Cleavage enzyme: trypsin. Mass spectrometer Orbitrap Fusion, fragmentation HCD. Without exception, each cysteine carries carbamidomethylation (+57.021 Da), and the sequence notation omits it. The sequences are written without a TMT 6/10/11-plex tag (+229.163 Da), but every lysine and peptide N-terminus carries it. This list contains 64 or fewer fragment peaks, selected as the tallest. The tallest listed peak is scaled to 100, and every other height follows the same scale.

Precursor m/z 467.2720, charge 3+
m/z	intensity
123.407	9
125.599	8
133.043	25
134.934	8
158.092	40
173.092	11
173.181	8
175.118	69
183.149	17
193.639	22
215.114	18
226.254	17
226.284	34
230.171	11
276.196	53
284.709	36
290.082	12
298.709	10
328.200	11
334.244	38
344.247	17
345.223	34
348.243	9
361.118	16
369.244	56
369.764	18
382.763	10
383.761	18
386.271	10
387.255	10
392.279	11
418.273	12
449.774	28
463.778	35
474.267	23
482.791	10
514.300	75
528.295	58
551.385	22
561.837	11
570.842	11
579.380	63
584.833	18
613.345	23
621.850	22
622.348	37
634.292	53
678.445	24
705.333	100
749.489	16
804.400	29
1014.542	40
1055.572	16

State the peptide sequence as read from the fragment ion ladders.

The precursor is at m/z 467.2720, its charge is 3+, and its neutral mass is 1398.794 Da.

From a start of water plus a proton (19.018), the y ions read from the C-terminal end:
y1 175.118: +156.100 = R
y3 345.223: +170.105 = a gap that could be A + V, or G + L/I
y4 474.267: +129.044 = E
y5 634.292: +160.025 = C(+57.02)
y6 705.333: +71.041 = A
y7 804.400: +99.067 = V
y9 1014.542: +210.142 = a gap that could be L/I + P
MH+ exceeds the last y ion by 385.26, corresponding to R with the terminal +229.16

b ladder, read from the N-terminal end, beginning with a proton (1.007):
b1 386.271: +385.264 = R with the terminal +229.16
b ion 1055.572: +669.301 = a gap, left open
Subtract the last b ion from the whole peptide (MH+, less water): 326.22 = a gap, left open

Reading, N- to C-terminus: R[210.142 Da]VACE[170.105 Da]R (unresolved stretches are given as masses).

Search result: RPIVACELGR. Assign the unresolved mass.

The gap of 210.142 is PI, calculated 210.137.
The gap of 170.105 is LG, calculated 170.106.
Peptide mass: 1398.797 Da (calculated).

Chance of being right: 99%
Peaks accounted for:
m/z 133.043: immonium C(cam)
m/z 158.092: y_1-NH3
m/z 175.118: y_1
m/z 193.639: b_1^2
m/z 215.114: y_2-NH3
m/z 230.171: cleaved tag
m/z 290.082: int. CE
m/z 298.709: b_3^2
m/z 328.200: y_3-NH3
m/z 345.223: y_3
m/z 348.243: b_4^2
m/z 361.118: int. ACE
m/z 383.761: b_5^2
m/z 386.271: b_1
m/z 463.778: b_6^2
m/z 474.267: y_4
m/z 528.295: b_7^2
m/z 579.380: b_3-NH3
m/z 584.833: b_8^2
m/z 613.345: b_9^2
m/z 634.292: y_5
m/z 678.445: b_4-NH3
m/z 705.333: y_6
m/z 749.489: b_5-NH3
m/z 804.400: y_7
m/z 1014.542: y_9
m/z 1055.572: b_7